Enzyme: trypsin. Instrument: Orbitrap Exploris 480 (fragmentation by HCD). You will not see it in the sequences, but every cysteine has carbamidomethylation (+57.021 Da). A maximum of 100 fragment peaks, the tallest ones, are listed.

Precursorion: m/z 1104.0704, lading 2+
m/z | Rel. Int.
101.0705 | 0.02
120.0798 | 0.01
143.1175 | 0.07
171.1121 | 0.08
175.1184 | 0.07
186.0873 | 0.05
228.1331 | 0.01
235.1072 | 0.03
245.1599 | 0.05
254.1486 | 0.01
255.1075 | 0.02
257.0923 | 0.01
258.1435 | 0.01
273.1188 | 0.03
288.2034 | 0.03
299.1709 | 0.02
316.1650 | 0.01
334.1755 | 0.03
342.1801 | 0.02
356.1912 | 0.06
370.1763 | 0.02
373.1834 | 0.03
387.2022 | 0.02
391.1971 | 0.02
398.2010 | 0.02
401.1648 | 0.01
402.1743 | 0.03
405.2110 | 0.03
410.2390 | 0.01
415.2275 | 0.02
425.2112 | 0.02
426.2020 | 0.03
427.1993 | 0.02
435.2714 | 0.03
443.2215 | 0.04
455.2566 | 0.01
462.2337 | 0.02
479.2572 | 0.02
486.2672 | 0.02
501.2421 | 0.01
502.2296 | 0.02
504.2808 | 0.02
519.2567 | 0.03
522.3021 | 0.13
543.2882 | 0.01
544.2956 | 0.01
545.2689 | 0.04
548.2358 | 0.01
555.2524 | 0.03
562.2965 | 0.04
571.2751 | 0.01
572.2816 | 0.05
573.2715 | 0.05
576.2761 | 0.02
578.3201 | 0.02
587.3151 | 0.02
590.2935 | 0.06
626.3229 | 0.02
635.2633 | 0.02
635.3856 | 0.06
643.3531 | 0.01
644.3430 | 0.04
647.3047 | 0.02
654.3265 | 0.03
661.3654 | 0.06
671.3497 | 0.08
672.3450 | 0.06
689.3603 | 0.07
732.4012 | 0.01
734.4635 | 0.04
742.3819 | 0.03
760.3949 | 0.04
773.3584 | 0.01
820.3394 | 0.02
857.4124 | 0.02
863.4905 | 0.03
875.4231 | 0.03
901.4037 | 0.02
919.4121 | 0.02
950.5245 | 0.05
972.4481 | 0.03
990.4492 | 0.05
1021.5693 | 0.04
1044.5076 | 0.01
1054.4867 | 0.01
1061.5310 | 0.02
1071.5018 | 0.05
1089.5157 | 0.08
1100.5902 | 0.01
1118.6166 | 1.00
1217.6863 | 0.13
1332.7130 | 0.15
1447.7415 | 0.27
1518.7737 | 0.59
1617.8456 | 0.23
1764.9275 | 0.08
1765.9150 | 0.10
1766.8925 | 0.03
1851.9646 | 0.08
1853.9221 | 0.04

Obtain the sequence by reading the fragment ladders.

The precursor m/z of 1104.0704 at charge 2+ translates to a neutral mass of 2206.126 Da.

y series | from C-terminus | start H2O + H+ (19.018):
y1 175.1184: +156.1006 = R
y2 288.2034: +113.0850 = L/I
y3 435.2714: +147.0680 = F
y4 522.3021: +87.0307 = S
y5 635.3856: +113.0835 = L/I
y6 734.4635: +99.0779 = V
y7 863.4905: +129.0270 = E
y8 950.5245: +87.0340 = S
y9 1021.5693: +71.0448 = A
y10 1118.6166: +97.0473 = P
y11 1217.6863: +99.0697 = V
y12 1332.7130: +115.0267 = D
y13 1447.7415: +115.0285 = D
y14 1518.7737: +71.0322 = A
y15 1617.8456: +99.0719 = V
y16 1764.9275: +147.0819 = F
y17 1851.9646: +87.0371 = S
Step from the last y ion to MH+: 355.17 = an open gap

b ladder from the N-terminus, baseline proton = 1.007:
b2 171.1121: +170.1048 = a gap, perhaps A + V, or G + L/I
b3 228.1331: +57.0210 = G
b4 356.1912: +128.0581 = Q
b5 443.2215: +87.0303 = S
b6 590.2935: +147.0720 = F
b7 689.3603: +99.0668 = V
b8 760.3949: +71.0346 = A
b9 875.4231: +115.0282 = D
b10 990.4492: +115.0261 = D
b11 1089.5157: +99.0665 = V

Sequence with mass gaps: {170.1048}GQSFVADDVPASEVLSFLR. I and L are not distinguished.

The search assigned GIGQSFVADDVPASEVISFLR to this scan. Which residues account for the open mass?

GI weighs 170.106, for the gap of 170.1048.
Peptide mass: 2206.127 Da (calculated).

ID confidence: 99%
Explained peaks:
  1118.6166 y10+
  1518.7737 y14+
  1447.7415 y13+
  1617.8456 y15+
  1332.7130 y12+
  522.3021 y4+
  1217.6863 y11+
  171.1121 b2+
  671.3497 b7-H2O+
  1851.9646 y17+
  1089.5157 b11+
  1764.9275 y16+
  689.3603 b7+
  143.1175 a2+
  175.1184 y1+
  661.3654 a7+
  635.3856 y5+
  590.2935 b6+
  356.1912 b4+
  990.4492 b10+
  572.2816 b6-H2O+
  1071.5018 b11-H2O+
  950.5245 y8+
  573.2715 b6-NH3+
  186.0873 internal GQ
  443.2215 b5+
  734.4635 y6+
  562.2965 a6+
  760.3949 b8+
  1021.5693 y9+
  273.1188 internal GQS
  435.2714 y3+
  742.3819 b8-H2O+
  288.2034 y2+
  972.4481 b10-H2O+
  235.1072 internal SF
  426.2020 b5-NH3+
  863.4905 y7+
  875.4231 b9+
  334.1755 internal SFV
  405.2110 internal SFVA
  425.2112 b5-H2O+
  857.4124 b9-H2O+
  101.0705 Imm-Q
  255.1075 internal GQS-H2O
  462.2337 internal QSFV
  299.1709 internal IGQ
  415.2275 a5+
  228.1331 b3+
  316.1650 internal SFV-H2O
  401.1648 internal VADD
  120.0798 Imm-F
  732.4012 a8+